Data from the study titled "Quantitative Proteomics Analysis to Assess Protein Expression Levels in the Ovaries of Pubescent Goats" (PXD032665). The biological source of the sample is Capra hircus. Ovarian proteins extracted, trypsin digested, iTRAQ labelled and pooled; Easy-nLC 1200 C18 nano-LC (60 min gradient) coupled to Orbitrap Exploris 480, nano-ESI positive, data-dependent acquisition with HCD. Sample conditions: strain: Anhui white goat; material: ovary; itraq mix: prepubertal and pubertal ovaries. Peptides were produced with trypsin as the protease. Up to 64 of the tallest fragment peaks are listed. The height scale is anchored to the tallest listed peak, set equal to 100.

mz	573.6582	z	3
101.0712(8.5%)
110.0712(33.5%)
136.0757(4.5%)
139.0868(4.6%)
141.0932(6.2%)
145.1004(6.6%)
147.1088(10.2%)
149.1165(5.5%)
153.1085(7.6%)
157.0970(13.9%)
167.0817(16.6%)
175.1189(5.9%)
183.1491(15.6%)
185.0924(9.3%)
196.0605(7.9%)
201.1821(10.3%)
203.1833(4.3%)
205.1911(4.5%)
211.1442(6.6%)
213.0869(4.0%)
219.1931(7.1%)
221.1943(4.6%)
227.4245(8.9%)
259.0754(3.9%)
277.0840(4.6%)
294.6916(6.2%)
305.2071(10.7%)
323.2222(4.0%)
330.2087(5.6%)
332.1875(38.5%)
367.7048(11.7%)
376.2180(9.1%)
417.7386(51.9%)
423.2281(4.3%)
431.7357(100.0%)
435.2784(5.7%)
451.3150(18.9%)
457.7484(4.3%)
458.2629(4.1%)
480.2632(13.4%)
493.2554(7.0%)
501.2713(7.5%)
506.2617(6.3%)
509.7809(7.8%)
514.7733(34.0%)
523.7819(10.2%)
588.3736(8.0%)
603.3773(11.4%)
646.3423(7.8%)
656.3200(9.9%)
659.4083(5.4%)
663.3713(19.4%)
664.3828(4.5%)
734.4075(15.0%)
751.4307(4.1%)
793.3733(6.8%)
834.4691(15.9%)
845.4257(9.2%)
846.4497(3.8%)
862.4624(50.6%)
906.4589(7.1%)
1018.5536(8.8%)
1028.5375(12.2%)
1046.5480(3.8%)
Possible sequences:
  (+42.01)-AGK(+304.21)PILHYFNGR | 90%
Formula: C73[13C]7H123N22[15N]O19; Calculated monoisotopic mass: 1717.9571 Da; Share of listed intensity explained: 11%; Residues whose order the peaks leave open: A1-K3, P4-I5, F9-G11
Annotation: 175.12 y1, 493.26 y4, 656.32 y5, 793.37 y6, 906.46 y7, 603.38 b3, 110.07 imm. H, 136.08 imm. Y